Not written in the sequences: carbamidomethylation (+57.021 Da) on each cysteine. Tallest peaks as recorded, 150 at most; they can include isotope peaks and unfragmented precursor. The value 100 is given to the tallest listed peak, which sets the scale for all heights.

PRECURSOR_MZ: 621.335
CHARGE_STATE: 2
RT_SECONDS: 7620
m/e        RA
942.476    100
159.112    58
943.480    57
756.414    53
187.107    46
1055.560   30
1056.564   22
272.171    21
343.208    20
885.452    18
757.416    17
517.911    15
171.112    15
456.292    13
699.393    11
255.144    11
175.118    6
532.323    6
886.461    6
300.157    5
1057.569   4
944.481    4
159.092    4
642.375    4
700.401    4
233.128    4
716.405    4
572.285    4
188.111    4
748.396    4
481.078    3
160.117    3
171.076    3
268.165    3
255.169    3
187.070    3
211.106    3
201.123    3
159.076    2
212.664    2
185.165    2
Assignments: internal-GE-CO (159.076) | imm(W) (159.092) | a_2 (159.112) | a_2 isotope (160.117) | internal-IG (171.112) | y_1 (175.118) | internal-GE (187.070) | b_2 (187.107) | b_2 isotope (188.111) | y_2-NH3 (255.144) | y_2 (272.171) | internal-IGE (300.157) | y_3 (343.208) | y_4 (456.292) | y_5 (642.375) | y_6 (699.393) | y_6 isotope (700.401) | y_7 (756.414) | y_7 isotope (757.416) | y_8 (885.452) | y_8 isotope (886.461) | y_9 (942.476) | y_9 isotope (943.480) | y_9 2nd isotope (944.481) | y_10 (1055.560) | y_10 isotope (1056.564) | y_10 2nd isotope (1057.569)
Suggested sequence: SVIGEGGWLAPR, probability 99%
Molecular formula: C56H88N16O16 | Monoisotopic mass: 1240.6564 Da | Intensity explained: 90% | Backbone bonds with an ion: 10 of 11 | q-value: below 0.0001 | Source protein: UDP-3-O-acylglucosamine N-acyltransferase (lpxD, Q9HXY6) | Taxon: Pseudomonas aeruginosa | Neutral mass: 1240.655 Da | Order taken from the database: S1-V2

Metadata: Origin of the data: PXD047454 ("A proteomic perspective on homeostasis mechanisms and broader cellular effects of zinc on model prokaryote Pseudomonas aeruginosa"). Sample organism: Pseudomonas aeruginosa PAO1. Recorded for this sample: material: cells; medium: M9 minimal medium; time: 16 h (mid-log phase). For digestion, trypsin was used. Instrument of acquisition: Q Exactive.